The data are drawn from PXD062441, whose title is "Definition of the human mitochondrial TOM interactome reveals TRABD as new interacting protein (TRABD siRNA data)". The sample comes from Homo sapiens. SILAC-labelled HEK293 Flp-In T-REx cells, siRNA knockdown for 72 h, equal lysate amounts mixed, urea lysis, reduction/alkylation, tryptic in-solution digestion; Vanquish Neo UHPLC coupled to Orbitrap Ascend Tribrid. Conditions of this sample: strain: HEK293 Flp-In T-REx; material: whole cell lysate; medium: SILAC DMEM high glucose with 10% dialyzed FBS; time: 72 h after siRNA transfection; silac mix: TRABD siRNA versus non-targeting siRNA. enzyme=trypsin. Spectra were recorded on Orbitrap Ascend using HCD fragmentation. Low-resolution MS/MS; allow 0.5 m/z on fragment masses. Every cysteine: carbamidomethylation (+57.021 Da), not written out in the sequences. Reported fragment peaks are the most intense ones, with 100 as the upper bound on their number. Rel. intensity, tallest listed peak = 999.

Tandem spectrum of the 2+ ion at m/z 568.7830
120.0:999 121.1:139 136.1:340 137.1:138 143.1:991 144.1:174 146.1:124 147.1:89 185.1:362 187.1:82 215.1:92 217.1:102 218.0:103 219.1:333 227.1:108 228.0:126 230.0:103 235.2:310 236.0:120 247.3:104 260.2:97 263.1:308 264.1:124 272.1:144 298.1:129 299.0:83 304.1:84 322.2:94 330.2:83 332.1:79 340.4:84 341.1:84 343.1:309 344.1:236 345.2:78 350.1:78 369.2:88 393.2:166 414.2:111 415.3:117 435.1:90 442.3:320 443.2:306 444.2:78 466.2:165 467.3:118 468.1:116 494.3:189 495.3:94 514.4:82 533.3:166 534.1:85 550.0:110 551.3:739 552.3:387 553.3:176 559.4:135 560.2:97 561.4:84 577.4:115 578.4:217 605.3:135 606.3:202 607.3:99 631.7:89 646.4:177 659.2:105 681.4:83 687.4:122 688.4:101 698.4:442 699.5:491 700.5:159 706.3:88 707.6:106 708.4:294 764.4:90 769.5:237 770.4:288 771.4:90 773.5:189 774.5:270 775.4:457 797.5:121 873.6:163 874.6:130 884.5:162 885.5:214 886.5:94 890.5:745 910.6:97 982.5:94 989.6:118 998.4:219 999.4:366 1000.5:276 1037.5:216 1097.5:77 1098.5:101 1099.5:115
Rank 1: VFDESLNFR[+10.0083] [99%]
Calculated mass: 1135.5537 Da
Cleavages seen: 7 of 8
From protein: Centrosomal protein of 170 kDa (CEP170, Q5SW79)
Location: 1358-1366
Neutral mass: 1135.551 Da
Order not fixed by the main ion series: L6-N7
What each peak is: 120.0 [Imm-F], 185.1 [y1], 219.1 [a2], 247.3 [b2], 332.1 [y2], 559.4 [y4], 578.4 [b5], 646.4 [y5], 775.4 [y6], 890.5 [y7], 1037.5 [y8]